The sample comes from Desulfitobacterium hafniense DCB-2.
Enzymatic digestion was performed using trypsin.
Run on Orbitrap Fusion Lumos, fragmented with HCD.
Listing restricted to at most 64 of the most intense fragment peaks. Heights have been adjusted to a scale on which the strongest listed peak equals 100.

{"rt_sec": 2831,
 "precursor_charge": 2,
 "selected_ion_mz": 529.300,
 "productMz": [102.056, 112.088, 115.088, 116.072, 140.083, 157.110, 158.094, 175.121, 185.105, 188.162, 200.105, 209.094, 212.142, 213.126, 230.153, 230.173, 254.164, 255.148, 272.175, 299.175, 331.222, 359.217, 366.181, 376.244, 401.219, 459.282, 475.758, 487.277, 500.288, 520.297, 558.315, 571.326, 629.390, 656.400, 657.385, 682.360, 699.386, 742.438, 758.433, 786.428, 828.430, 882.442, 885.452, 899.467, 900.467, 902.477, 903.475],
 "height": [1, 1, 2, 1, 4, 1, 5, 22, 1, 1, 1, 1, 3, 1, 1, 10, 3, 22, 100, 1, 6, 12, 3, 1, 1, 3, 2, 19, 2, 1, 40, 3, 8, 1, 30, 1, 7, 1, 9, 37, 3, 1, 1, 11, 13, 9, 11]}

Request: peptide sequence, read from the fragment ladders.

The neutral mass calculated from the precursor m/z 529.300 and charge 2+ is 1056.585 Da.

y-ion series, C-terminus onward, starting at 19.018 (water plus a proton):
y1 175.121: +156.103 = R
y2 272.175: +97.054 = P
y3 401.219: +129.044 = E
y4 500.288: +99.069 = V
y5 571.326: +71.038 = A
y6 699.386: +128.060 = Q
Remainder from the last y ion to MH+: 358.21 = E with the terminal +229.16

The b series goes from the N-terminus, and its starting value is a proton (1.007):
b1 359.217: +358.210 = E with the terminal +229.16
b2 487.277: +128.060 = Q
b3 558.315: +71.038 = A
b4 657.385: +99.070 = V
b5 786.428: +129.043 = E
The last b ion falls 253.15 short of MH+ minus water, which corresponds to a gap that could be P + R

Match = (+229.16)-EQAVEPR, mass (calc.) = 1056.577 Da.

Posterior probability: 99%
Assignments: E immonium 102.056, R-NH3 immonium 112.088, y1-H2O 157.110, y1-NH3 158.094, y1 175.121, internal-QA 200.105, intact tag 230.173, y2-H2O 254.164, y2-NH3 255.148, y2 272.175, internal-QAV 299.175, a1 331.222, b1 359.217, y3 401.219, a2 459.282, b2 487.277, y4 500.288, p-H2O++ 520.297, b3 558.315, y5 571.326, a4 629.390, b4 657.385, y6-NH3 682.360, y6 699.386, a5 758.433, b5 786.428